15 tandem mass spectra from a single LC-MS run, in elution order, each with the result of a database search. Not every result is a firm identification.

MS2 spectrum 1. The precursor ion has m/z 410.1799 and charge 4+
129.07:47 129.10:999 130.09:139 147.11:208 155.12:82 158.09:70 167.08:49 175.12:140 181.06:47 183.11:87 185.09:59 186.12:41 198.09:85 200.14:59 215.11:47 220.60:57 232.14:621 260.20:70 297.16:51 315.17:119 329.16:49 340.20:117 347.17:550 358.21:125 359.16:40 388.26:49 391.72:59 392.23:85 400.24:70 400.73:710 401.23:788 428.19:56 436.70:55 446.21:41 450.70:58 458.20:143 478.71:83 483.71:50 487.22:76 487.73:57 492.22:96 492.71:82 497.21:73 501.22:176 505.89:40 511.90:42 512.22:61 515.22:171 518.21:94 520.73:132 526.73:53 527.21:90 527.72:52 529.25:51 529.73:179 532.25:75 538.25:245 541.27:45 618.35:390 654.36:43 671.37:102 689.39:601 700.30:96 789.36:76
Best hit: KGEMQNM(cam)ETGQDGR, 0.20 / KGEMQNME(cam)TGQDGR, 0.10
These differ only in where the modification sits.
Marked peaks (first sequence):
  158.09 y1-17
  175.12 y1
  186.12 b2
  215.11 y2-17
  232.14 y2
  297.16 b3-18
  315.17 b3
  329.16 y3-18
  347.17 y3
  428.19 b4-18
  446.21 b4
  458.20 y4-17
  515.22 y5-17
  532.25 y5

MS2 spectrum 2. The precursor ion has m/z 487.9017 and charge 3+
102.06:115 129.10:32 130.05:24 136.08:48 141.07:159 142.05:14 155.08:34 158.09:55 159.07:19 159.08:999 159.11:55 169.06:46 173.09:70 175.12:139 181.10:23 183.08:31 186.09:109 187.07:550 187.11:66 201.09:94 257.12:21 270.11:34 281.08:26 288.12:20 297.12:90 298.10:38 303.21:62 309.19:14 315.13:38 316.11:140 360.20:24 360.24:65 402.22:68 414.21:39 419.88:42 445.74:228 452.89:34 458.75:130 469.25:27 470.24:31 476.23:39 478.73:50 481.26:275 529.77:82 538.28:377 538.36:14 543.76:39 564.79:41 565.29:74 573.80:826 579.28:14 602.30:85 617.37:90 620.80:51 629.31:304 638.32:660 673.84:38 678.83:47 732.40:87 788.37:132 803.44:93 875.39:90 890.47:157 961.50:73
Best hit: DAEANASADKEK(cam)R, 0.35 / DAEANASADK(cam)EKR, 0.30 / DAEANASADKE(cam)KR, 0.05
These differ only in where the modification sits.
Marked peaks (first sequence):
  102.06 imm. E
  158.09 y1-17
  159.08 a2
  169.06 b2-18
  173.09 int(AE-28)
  175.12 y1
  183.08 int(AE-18)
  186.09 int(AN)
  187.07 b2
  201.09 int(AE)
  257.12 int(ANA)
  288.12 a3
  297.12 int(EAN-18)
  298.10 b3-18
  309.19 y4^2
  315.13 int(EAN)
  316.11 b3
  360.24 y2
  402.22 y6^2
  445.74 y7^2
  481.26 y8^2
  529.77 y9-17^2
  538.28 y9^2
  564.79 y10-18^2
  565.29 y10-17^2
  573.80 y10^2
  617.37 y4
  629.31 y11-18^2
  638.32 y11^2
  673.84 y12^2
  732.40 y5
  803.44 y6
  890.47 y7
  961.50 y8

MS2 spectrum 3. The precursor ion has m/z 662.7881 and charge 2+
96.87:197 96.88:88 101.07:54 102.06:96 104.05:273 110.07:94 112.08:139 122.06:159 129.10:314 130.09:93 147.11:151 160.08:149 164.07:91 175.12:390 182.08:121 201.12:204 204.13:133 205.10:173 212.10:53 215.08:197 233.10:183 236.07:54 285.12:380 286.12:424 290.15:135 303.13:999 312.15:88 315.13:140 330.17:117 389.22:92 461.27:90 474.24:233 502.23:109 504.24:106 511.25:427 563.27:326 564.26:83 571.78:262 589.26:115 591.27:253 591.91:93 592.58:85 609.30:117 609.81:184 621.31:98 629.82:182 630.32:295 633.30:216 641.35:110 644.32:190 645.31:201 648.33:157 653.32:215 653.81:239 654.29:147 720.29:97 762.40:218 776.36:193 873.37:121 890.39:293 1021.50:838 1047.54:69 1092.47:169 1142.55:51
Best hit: MTAMNNASD(cam)NAK, 0.45
Marked peaks:
  104.05 imm. M
  129.10 y1-18
  130.09 y1-17
  147.11 y1
  201.12 y2-17
  205.10 a2
  215.08 b2-18
  233.10 b2
  286.12 b3-18
  504.24 y4
  591.27 y5
  776.36 y7
  873.37 y8-17
  890.39 y8
  1092.47 y10

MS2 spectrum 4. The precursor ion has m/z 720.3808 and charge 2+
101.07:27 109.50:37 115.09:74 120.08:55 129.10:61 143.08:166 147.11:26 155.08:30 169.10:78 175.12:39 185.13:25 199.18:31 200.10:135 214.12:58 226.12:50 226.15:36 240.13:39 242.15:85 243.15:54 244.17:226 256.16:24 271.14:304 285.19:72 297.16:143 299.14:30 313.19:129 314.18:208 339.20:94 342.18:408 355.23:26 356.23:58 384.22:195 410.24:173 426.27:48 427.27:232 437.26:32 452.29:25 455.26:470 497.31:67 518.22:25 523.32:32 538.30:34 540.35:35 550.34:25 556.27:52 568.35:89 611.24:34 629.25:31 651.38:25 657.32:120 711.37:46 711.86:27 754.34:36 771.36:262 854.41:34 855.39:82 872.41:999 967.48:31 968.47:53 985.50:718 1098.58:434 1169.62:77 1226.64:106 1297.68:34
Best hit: AAAGALITNTN(-nh3)SQPK, 0.60 / AAAGALITNTNSQ(-nh3)PK, 0.15
These differ only in where the modification sits.
Marked peaks (first sequence):
  101.07 imm. Q
  115.09 a2
  129.10 y1-18
  143.08 b2
  147.11 y1
  185.13 int(AL)
  200.10 int(AAG)
  214.12 b3
  226.12 int(QP)
  226.15 y2-18
  242.15 int(GAL)
  243.15 a4
  244.17 y2
  271.14 b4
  313.19 int(AGAL)
  314.18 a5
  342.18 b5
  355.23 int(GALI)
  427.27 a6
  437.26 b6-18
  455.26 b6
  540.35 a7
  550.34 b7-18
  556.27 y5
  568.35 b7
  651.38 b8-18
  657.32 y6
  711.37 precursor-18^2
  711.86 precursor-17^2
  754.34 y7-17
  771.36 y7
  854.41 y8-18
  855.39 y8-17
  872.41 y8
  967.48 y9-18
  968.47 y9-17
  985.50 y9
  1098.58 y10
  1169.62 y11
  1226.64 y12
  1297.68 y13

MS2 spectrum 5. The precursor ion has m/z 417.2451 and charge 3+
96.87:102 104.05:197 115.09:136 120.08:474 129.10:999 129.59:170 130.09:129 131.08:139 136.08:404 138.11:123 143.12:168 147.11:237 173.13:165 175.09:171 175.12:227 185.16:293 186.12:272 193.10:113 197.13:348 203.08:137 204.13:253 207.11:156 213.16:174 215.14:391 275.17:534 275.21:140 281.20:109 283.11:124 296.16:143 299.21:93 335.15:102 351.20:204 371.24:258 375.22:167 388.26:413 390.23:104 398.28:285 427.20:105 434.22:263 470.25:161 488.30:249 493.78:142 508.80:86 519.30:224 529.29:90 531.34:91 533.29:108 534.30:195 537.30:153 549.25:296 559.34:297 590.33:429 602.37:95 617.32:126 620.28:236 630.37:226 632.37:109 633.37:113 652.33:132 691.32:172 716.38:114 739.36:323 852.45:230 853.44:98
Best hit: GKLVLSDFN(deam)KK, 0.99
Cleavages seen: 9 of 10; Stretches of unproven order: G1-K2
Marked peaks:
  120.08 imm. F
  129.10 y1-18
  129.59 y2-17^2
  130.09 y1-17
  138.11 y2^2
  147.11 y1
  186.12 b2
  275.21 y2
  281.20 b3-18
  299.21 b3
  390.23 y3
  398.28 b4
  519.30 y4-18
  537.30 y4
  652.33 y5
  739.36 y6
  852.45 y7

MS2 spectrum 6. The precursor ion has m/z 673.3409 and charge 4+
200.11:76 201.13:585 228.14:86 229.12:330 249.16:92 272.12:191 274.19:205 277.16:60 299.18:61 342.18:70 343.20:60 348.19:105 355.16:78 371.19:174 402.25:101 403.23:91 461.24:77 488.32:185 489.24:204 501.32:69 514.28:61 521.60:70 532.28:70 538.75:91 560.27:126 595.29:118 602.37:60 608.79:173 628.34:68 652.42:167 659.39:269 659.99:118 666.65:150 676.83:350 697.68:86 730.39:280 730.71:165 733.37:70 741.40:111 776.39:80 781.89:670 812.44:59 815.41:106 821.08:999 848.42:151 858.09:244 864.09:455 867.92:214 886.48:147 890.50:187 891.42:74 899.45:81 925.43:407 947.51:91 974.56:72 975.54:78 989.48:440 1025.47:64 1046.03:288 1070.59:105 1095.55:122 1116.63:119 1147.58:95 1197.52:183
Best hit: VEN(deam)GVVIKDGDPIYLSADREDEVR via the M+1 peak, 0.90
Cleavages seen: 14 of 23; Stretches of unproven order: N3-V5, G10-D11, S16-D21, V23-R24
Marked peaks:
  249.16 int(IY-28)
  272.12 int(N(deam)GV)
  274.19 y2
  277.16 int(IY)
  371.19 int(N(deam)GVV)
  403.23 y3
  489.24 int(DPIY)
  521.60 y13^3
  538.75 y9^2
  595.29 y10^2
  659.99 y17^3
  676.83 y11^2
  697.68 y18^3
  730.71 y19^3
  733.37 y12^2
  781.89 y13^2
  821.08 y22^3
  864.09 y23^3
  867.92 y15^2
  925.43 y16^2
  1046.03 y18^2
  1095.55 y19^2

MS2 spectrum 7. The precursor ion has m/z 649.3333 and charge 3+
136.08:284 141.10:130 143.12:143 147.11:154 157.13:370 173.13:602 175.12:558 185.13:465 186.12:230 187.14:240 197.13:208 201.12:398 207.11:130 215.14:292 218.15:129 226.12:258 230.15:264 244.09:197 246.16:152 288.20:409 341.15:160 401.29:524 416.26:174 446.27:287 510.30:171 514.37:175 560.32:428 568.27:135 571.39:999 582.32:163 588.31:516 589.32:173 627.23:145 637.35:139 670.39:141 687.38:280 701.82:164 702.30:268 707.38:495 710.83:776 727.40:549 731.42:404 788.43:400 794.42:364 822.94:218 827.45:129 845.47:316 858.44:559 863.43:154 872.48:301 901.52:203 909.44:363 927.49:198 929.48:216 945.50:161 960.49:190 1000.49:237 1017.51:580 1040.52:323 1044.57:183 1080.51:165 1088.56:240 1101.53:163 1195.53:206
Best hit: (cam)-KLLEEGMAGDNC(cam)GLLLR, 0.40 / K(cam)LLEEGMAGDNC(cam)GLLLR, 0.30
These differ only in where the modification sits.
Marked peaks (first sequence):
  141.10 b2-18^2
  175.12 y1
  186.12 b1
  244.09 int(AGD)
  288.20 y2
  401.29 y3
  514.37 y4
  571.39 y5
  727.40 b6
  731.42 y6
  845.47 y7
  858.44 b7
  929.48 b8
  960.49 y8
  1000.49 y9-17
  1017.51 y9
  1088.56 y10
  1101.53 b10

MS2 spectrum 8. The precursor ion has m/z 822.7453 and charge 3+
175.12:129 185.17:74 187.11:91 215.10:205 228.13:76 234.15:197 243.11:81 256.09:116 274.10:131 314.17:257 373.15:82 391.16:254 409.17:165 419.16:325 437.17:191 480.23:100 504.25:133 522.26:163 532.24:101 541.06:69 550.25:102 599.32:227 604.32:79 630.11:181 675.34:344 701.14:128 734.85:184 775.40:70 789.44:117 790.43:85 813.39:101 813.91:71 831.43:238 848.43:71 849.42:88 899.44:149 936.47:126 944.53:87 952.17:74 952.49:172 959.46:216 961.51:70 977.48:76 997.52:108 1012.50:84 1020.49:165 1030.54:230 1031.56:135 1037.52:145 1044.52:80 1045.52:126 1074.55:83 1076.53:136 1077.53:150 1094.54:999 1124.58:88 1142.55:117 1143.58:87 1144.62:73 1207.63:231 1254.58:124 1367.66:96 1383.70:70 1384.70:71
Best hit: VDVLNQTTEVINYW(ox)QEEGKGK, 0.40
Marked peaks:
  187.11 a2
  215.10 b2
  314.17 b3
  480.23 y8-18^2
  775.40 y7
  899.44 y15^2
  959.46 y8-18
  977.48 y8
  1020.49 y17^2
  1254.58 y10
  1367.66 y11

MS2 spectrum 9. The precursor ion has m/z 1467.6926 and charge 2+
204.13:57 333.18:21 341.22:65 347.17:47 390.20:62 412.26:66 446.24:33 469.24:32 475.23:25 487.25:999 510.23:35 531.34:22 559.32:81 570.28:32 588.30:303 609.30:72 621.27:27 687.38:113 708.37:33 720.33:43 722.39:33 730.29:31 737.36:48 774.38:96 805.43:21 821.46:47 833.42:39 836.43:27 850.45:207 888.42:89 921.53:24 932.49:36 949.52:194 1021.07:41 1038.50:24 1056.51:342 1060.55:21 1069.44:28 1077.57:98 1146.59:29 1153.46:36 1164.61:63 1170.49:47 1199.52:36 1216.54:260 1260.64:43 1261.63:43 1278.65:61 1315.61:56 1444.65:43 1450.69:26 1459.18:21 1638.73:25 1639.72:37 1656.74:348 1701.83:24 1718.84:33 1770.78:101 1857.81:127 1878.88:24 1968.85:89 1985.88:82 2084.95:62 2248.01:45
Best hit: VLQAFQYVQSNPDEVC(cam)PANWTPGEK(cam), 0.65 / VLQAFQYVQSNPDEVC(cam)PANWTPGE(cam)K, 0.10
These differ only in where the modification sits.
Marked peaks (first sequence):
  204.13 y1
  333.18 y2
  341.22 b3
  347.17 int(QAF)
  390.20 y3
  412.26 b4
  475.23 int(QAFQ)
  487.25 y4
  510.23 int(AFQY)
  559.32 b5
  588.30 y5
  687.38 b6
  774.38 y6
  833.42 b7-17
  850.45 b7
  888.42 y7
  932.49 b8-17
  949.52 b8
  1038.50 y9-18
  1056.51 y9
  1060.55 b9-17
  1077.57 b9
  1146.59 b10-18
  1164.61 b10
  1199.52 y10-17
  1216.54 y10
  1260.64 b11-18
  1261.63 b11-17
  1278.65 b11
  1315.61 y11
  1444.65 y12
  1459.18 precursor-17^2
  1638.73 y14-18
  1639.72 y14-17
  1656.74 y14
  1701.83 b15-17
  1718.84 b15
  1770.78 y15
  1857.81 y16
  1878.88 b16
  1968.85 y17-17
  1985.88 y17
  2084.95 y18
  2248.01 y19

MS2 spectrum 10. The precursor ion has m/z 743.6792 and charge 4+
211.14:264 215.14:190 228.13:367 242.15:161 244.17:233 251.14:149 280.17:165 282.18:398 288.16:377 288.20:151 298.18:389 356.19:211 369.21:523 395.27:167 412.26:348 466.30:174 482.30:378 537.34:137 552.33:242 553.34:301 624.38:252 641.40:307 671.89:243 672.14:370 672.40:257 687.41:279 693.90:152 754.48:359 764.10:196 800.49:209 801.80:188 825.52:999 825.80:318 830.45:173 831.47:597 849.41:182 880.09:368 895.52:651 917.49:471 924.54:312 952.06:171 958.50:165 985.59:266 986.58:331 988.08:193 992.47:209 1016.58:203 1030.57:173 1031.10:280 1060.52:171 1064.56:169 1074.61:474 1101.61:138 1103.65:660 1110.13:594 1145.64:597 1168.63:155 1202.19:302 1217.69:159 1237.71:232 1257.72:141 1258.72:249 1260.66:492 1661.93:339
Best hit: unknown

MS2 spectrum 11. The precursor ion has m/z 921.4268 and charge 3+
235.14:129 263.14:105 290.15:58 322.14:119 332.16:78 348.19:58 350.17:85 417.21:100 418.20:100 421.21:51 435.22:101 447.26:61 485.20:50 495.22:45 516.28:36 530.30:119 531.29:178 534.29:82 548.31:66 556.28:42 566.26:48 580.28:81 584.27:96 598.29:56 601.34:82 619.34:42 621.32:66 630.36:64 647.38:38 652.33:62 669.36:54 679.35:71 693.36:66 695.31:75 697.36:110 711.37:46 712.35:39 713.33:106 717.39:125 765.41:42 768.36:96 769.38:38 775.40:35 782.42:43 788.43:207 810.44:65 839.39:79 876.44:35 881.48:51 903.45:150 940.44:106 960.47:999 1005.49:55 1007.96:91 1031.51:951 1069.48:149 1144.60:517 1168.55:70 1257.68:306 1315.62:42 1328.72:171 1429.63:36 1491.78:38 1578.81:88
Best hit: AGNFGPSVW(ox)DEGLTFVETAM(ox)SSGGSVK, 0.35
Marked peaks:
  447.26 y5
  516.28 y6-18
  534.29 y6
  621.32 y7
  713.33 b8-17
  768.36 y8
  775.40 y9-64
  839.39 y9
  876.44 y10-64
  940.44 y10
  1005.49 y11-64
  1007.96 y19-18^2
  1069.48 y11
  1168.55 y12
  1315.62 y13
  1429.63 b14-18

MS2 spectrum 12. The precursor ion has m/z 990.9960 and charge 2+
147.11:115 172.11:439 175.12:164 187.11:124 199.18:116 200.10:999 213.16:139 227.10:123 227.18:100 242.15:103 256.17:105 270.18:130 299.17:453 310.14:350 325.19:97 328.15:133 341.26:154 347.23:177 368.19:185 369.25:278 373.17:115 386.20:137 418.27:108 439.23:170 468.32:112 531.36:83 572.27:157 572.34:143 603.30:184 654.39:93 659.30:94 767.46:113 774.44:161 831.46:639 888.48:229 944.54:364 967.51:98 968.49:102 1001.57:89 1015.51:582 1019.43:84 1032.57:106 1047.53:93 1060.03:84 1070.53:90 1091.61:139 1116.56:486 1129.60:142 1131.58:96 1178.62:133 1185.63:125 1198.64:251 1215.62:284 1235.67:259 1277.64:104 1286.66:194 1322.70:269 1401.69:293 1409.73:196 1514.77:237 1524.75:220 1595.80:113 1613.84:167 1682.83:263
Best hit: (cam)-AAVSADSSGSFIGGGELASLK, 0.70
Marked peaks:
  147.11 y1
  172.11 a2
  187.11 int(VS)
  200.10 b2
  299.17 b3
  347.23 y3
  368.19 b4-18
  373.17 int(VSAD)
  386.20 b4
  418.27 y4
  439.23 b5-18
  531.36 y5
  572.27 b6
  659.30 b7
  774.44 y8
  831.46 y9
  944.54 y10
  1091.61 y11
  1235.67 y13
  1322.70 y14
  1409.73 y15
  1524.75 y16
  1595.80 y17
  1682.83 y18

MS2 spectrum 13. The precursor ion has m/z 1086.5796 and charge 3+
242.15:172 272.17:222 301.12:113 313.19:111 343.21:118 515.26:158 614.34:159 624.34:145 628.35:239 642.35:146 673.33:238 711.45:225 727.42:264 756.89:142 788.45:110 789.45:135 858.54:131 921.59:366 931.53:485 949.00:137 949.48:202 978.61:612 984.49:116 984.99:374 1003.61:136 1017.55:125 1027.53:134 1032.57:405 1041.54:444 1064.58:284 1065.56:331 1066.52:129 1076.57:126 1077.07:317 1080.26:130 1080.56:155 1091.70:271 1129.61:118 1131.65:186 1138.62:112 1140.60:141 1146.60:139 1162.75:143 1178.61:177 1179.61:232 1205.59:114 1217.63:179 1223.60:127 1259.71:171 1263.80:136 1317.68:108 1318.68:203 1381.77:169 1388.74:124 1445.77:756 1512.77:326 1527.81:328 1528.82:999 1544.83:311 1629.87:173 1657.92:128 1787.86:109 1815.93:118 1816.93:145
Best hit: M(ox)LDLSC(cam)DKIIETADQTAATAIGPIPLPTKR via the M+2 peak, 0.60
Marked peaks:
  711.45 y6
  921.59 y8
  978.61 y9
  1017.55 y20-17^2
  1064.58 precursor-64^3
  1091.70 y10
  1205.59 b10

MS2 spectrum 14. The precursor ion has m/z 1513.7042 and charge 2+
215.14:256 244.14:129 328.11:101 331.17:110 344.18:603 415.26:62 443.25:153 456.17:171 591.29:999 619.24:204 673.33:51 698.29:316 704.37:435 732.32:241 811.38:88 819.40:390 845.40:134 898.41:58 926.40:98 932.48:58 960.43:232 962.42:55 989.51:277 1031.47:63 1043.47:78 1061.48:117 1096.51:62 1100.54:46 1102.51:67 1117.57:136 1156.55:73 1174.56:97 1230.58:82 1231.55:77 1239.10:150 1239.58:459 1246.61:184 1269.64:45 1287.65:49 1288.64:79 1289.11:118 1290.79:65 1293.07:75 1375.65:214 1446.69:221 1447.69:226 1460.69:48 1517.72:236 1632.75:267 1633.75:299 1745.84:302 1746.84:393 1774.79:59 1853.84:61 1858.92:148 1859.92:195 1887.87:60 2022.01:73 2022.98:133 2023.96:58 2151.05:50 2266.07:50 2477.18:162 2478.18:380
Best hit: TIEVPDDQYILDAAEEQGIDLP(ox)YSC(cam)R, 0.35
Marked peaks:
  215.14 b2
  344.18 b3
  415.26 a4
  443.25 b4
  698.29 y5
  811.38 y6
  898.41 b8
  926.40 y7
  1043.47 b9-18
  1061.48 b9
  1096.51 y9
  1156.55 b10-18
  1174.56 b10
  1269.64 b11-18
  1287.65 b11

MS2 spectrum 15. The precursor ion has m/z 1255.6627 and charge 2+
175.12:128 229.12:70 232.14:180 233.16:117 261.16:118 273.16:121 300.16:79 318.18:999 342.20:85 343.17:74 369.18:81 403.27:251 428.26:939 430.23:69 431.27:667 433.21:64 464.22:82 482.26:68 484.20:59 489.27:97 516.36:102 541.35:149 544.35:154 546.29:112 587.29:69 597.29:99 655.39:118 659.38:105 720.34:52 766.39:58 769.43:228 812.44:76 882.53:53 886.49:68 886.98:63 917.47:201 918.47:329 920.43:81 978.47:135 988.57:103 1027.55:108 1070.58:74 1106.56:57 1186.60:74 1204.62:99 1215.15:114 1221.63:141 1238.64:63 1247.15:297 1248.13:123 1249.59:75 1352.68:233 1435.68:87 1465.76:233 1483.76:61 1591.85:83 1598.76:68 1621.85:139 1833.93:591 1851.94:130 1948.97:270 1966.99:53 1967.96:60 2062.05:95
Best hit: GLFIIDPDGVIM(diox)HSTINNLPVGR, 0.85
Cleavages seen: 11 of 22; Stretches of unproven order: G1-F3, P7-V10, I11-I16, P20-V21
Marked peaks:
  175.12 y1
  229.12 int(ID)
  232.14 y2
  233.16 int(LF-28)
  261.16 int(LF)
  318.18 b3
  342.20 int(IID)
  369.18 int(PDGV)
  403.27 a4
  428.26 y4
  431.27 b4
  482.26 int(PDGVI)
  489.27 int(FIID)
  516.36 a5
  541.35 y5
  544.35 b5
  655.39 y6
  659.38 b6
  769.43 y7
  917.47 y17-18^2
  1027.55 b10
  1247.15 precursor-17^2
  1352.68 y12-18
  1465.76 y13-18
  1483.76 y13
  1621.85 y15-18
  1833.93 y17-18
  1851.94 y17
  1948.97 y18-18
  2062.05 y19-18

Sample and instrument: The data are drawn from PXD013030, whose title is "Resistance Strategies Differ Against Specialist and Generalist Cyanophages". Conditions of this sample: organism: Synechococcus; treatment: cyanophage infection. Digested with trypsin. These are HCD spectra acquired on Q Exactive.